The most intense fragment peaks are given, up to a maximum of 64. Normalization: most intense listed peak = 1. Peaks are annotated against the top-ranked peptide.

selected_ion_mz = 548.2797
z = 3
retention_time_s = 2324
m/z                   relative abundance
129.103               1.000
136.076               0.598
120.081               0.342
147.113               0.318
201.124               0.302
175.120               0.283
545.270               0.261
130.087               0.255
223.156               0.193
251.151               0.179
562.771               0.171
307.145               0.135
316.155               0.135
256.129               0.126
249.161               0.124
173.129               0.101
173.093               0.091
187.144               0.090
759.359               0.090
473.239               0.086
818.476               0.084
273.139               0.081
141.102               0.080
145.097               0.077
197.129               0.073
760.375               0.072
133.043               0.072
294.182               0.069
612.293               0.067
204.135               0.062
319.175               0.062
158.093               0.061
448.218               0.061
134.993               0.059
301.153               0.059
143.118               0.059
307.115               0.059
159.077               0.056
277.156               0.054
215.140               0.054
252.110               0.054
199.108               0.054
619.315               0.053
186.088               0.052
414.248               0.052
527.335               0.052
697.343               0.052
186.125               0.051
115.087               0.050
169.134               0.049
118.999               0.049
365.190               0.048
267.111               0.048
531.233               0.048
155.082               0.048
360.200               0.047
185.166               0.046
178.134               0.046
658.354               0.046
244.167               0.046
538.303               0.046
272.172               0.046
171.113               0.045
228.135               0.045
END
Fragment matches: y1 +K 147.113, y2 +C[Carbamidomethyl] 307.145, y9^2 538.303, b2 +HL 251.151, b10^2 562.771, b11^2 +I 619.315, y1-H2O 129.103, y1-NH3 130.087, a2 223.156, C(cam) immonium 133.043
Peptide call: HLDSDGIRTEIVC[Carbamidomethyl]K
Posterior probability: 90%
Intensity explained: 33%
Bond coverage: 6 of 13
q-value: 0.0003
Neutral mass: 1641.817 Da

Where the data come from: Species listed for the study: Candidatus Kuenenia stuttgartensis and Candidatus Brocadia sapporoensis. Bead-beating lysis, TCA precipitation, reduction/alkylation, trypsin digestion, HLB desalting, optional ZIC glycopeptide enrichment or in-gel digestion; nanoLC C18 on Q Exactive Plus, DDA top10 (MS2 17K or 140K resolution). Conditions of this sample: material: enrichment culture biomass. Enzymatic digestion was performed using trypsin. The data were collected using HCD fragmentation.